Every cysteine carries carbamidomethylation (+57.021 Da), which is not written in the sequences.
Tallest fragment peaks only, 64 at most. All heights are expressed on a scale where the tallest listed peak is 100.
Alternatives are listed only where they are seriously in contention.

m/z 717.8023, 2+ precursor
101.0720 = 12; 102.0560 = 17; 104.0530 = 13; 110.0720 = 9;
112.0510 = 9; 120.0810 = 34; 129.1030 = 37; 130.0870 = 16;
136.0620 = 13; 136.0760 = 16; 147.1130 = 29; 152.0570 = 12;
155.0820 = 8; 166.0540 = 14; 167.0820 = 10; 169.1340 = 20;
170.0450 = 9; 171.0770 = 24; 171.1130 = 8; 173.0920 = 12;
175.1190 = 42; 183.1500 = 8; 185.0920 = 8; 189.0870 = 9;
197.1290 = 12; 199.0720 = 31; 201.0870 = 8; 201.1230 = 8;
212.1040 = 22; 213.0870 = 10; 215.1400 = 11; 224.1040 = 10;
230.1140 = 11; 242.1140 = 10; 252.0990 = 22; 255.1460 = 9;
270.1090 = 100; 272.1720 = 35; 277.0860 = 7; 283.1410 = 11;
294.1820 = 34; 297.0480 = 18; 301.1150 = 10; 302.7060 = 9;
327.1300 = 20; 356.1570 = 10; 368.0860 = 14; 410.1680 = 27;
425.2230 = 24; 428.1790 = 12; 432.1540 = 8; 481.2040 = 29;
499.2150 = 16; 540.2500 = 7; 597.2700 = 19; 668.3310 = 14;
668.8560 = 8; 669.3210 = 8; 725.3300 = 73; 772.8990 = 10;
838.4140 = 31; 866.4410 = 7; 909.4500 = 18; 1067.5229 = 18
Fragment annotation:
102.0560	immonium E
104.0530	immonium M
120.0810	immonium F
129.1030	y1-H2O
130.0870	y1-NH3
147.1130	y1
155.0820	internal-TA-H2O
171.1130	internal-IG
173.0920	internal-TA
199.0720	b2-H3PO4
201.0870	internal-EA
212.1040	internal-AGT-H2O
230.1140	internal-AGT
270.1090	b3-H3PO4
294.1820	y2
297.0480	b2
301.1150	internal-GAGD
327.1300	b4-H3PO4
368.0860	b3
425.2230	y3
428.1790	b5-H3PO4
499.2150	b6-H3PO4
540.2500	y4
597.2700	y5
669.3210	b8-H3PO4
725.3300	y7
838.4140	y8
909.4500	y9
1067.5229	y11
Proposed sequence: S[Phospho]EAGTAIGAGDMFK (confidence 0.99)
Modifications: phosphorylation on S1
Chemical formula: C57H92N15O24PS
Theoretical neutral mass: 1433.5898 Da
Intensity explained: 58%
Bonds covered: 10 of 13
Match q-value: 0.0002
Protein match: chitin synthase (chs-5, Q7RVP6)
Taxon: Neurospora crassa
Measured neutral mass: 1433.590 Da
Residues whose order the peaks leave open: S1-E2, G4-T5, G8-A9

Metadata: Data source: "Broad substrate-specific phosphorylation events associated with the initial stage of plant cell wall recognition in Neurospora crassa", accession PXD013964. Sample species: Neurospora crassa. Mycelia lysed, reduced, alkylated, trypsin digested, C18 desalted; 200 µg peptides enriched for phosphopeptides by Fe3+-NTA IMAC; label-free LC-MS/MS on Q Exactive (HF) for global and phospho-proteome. The sample: strain: FGSC 2489; genotype: wild type; medium: Vogel's salts, pre-grown on 2% sucrose; treatment: glucomannodextrins; dose: 2 mM; time: 2 minute; extract: IMAC phosphopeptide enrichment. The protease used was trypsin.